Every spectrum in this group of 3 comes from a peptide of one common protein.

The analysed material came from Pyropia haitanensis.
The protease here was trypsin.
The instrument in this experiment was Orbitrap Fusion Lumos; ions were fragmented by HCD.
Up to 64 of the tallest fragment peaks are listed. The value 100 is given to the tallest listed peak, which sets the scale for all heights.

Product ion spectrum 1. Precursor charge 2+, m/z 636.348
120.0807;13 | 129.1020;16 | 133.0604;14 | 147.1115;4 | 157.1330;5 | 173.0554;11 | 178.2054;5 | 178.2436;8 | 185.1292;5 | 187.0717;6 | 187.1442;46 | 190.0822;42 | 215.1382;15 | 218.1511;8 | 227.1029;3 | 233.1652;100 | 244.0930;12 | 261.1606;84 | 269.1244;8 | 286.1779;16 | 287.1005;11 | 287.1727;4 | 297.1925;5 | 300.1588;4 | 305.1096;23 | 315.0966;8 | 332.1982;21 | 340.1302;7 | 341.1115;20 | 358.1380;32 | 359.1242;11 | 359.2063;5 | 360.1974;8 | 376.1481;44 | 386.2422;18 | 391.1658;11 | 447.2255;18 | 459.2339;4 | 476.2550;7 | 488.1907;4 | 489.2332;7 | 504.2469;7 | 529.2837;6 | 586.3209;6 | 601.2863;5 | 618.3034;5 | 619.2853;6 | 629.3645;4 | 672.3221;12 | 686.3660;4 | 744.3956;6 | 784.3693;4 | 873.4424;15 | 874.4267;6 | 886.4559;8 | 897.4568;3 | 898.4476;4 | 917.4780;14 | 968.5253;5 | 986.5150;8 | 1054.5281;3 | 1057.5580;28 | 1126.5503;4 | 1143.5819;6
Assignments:
218.1511  y2 +KA
386.2422  y4 +PA
629.3645  y6 +KD
744.3956  y7 +D
873.4424  y8 +E
986.5150  y9 +I
1057.5580  y10 +A
529.2837  y10(2+)
215.1382  b2 +TI
286.1779  b3 +A
886.4559  b8
187.1442  a2
297.1925  internal PAK
Top candidate: TIAIEDKDPAKA (99%)

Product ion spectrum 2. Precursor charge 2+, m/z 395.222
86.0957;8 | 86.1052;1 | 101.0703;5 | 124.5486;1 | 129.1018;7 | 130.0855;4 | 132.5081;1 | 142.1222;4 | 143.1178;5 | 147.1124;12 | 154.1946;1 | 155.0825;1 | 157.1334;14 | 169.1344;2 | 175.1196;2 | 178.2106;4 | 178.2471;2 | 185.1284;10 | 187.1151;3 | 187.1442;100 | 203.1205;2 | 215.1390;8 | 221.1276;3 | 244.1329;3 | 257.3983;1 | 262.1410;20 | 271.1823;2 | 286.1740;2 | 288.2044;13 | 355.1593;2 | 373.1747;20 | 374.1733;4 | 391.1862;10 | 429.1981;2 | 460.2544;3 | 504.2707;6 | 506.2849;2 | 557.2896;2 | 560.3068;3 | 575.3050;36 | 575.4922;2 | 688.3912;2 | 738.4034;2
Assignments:
147.1124  y1 +K
262.1410  y2 +D
391.1862  y3 +E
504.2707  y4 +I
575.3050  y5 +A
688.3912  y6 +I
215.1390  b2 +TI
286.1740  b3 +A
129.1018  y1-18
130.0855  y1-17
244.1329  y2-18
373.1747  y3-18
557.2896  y5-18
187.1442  a2
157.1334  internal IA-28
185.1284  internal IA
429.1981  internal AIED
86.0957  L/I immonium
Top candidate: TIAIEDK (99%)

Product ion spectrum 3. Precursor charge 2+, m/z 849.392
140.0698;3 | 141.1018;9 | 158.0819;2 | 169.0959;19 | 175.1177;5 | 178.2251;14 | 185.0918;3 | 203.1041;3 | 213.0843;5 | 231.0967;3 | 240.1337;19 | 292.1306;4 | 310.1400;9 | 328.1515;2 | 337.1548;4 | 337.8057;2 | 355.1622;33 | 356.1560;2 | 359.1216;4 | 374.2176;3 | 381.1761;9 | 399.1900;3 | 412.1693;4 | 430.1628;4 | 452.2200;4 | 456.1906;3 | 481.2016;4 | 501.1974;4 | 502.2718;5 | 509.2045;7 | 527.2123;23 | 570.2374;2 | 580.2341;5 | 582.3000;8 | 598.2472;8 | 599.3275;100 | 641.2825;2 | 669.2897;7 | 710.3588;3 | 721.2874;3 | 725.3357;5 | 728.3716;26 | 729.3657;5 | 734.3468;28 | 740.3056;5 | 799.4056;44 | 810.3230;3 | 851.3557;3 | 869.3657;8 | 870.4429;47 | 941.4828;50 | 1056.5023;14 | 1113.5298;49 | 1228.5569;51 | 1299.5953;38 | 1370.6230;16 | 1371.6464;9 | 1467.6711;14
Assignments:
175.1177  y1 +R
374.2176  y3 +AQ
502.2718  y5 +GA
599.3275  y6 +P
728.3716  y7 +E
799.4056  y8 +A
870.4429  y9 +A
941.4828  y10 +A
1056.5023  y11 +D
1113.5298  y12 +G
1228.5569  y13 +D
1299.5953  y14 +A
1370.6230  y15 +A
1467.6711  y16 +P
734.3468  y16(2+)
231.0967  b2 +ET
328.1515  b3 +P
399.1900  b4 +A
582.3000  y6-17
710.3588  y7-18
725.3357  y16-18(2+)
213.0843  b2-18
310.1400  b3-18
381.1761  b4-18
452.2200  b5-18
810.3230  b9-18
203.1041  a2
141.1018  internal PA-28
169.0959  internal PA
240.1337  internal PAA
355.1622  internal PAAD
359.1216  internal ADGD
527.2123  internal PAADGD
Top candidate: ETPAADGDAAAEPGAAQR (99%)

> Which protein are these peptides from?
Heat shock protein 22 (HSP22, A0A096ZSN4).

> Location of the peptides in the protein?
ETPAADGDAAAEPGAAQR (92-109), TIAIEDK (161-167), TIAIEDKDPAKA (161-172).

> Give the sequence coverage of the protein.
30 of the 172 residues, or 17%.